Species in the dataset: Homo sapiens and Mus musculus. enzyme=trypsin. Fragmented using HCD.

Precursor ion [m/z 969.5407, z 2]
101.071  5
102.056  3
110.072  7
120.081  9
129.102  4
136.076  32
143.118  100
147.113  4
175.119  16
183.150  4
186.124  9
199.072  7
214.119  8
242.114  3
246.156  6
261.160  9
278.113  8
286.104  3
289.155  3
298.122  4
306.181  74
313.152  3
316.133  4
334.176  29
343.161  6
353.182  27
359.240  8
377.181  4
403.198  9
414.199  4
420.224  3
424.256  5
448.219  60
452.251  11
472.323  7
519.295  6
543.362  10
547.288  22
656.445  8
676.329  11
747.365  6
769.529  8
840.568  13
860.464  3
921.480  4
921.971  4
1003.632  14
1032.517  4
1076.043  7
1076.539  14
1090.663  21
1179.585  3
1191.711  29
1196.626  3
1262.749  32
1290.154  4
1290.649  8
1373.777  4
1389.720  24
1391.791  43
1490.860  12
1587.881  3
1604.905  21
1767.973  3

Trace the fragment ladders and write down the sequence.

At charge 2+, a precursor m/z of 969.5407 gives a neutral mass of 1937.067 Da.

y series, reading in from the C-terminus, initial value water plus a proton (19.018):
y1 175.119: +156.101 = R
y2 246.156: +71.037 = A
y3 359.240: +113.084 = L/I
y4 472.323: +113.083 = L/I
y5 543.362: +71.039 = A
y6 656.445: +113.083 = L/I
y7 769.529: +113.084 = L/I
y8 840.568: +71.039 = A
y9 1003.632: +163.064 = Y
y10 1090.663: +87.031 = S
y11 1191.711: +101.048 = T
y12 1262.749: +71.038 = A
y13 1391.791: +129.042 = E
y14 1490.860: +99.069 = V
y15 1604.905: +114.045 = N
y16 1767.973: +163.068 = Y
Gap from the last y ion to MH+: 170.10 = L/I with the terminal +57.02

Beginning at a proton (1.007), read the b ions from the N-terminus:
b(n) 334.176: +333.169 = an unassigned stretch
b(n) 448.219: +114.043 = N
b(n) 547.288: +99.069 = V
b(n) 676.329: +129.041 = E
b(n) 747.365: +71.036 = A

[Carbamidomethyl]-LYNVEATSYALLALLAR matches; calculated mass 1937.062 Da. Note that the steps do not separate L from I.

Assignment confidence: 85%
Fragment matches:
mz,ion
175.119,y1
246.156,y2
359.240,y3
472.323,y4
543.362,y5
656.445,y6
769.529,y7
840.568,y8
1003.632,y9
1090.663,y10
1191.711,y11
1262.749,y12
1391.791,y13
1490.860,y14
1604.905,y15
1767.973,y16
334.176,b2
448.219,b3
547.288,b4
676.329,b5
747.365,b6
1373.777,y13-H2O
1587.881,y15-NH3
143.118,a1
306.181,a2
420.224,a3
519.295,a4
186.124,int. NV-CO
214.119,int. NV
278.113,int. YN
343.161,int. NVE
377.181,int. YNV
414.199,int. NVEA
102.056,immonium E
136.076,immonium Y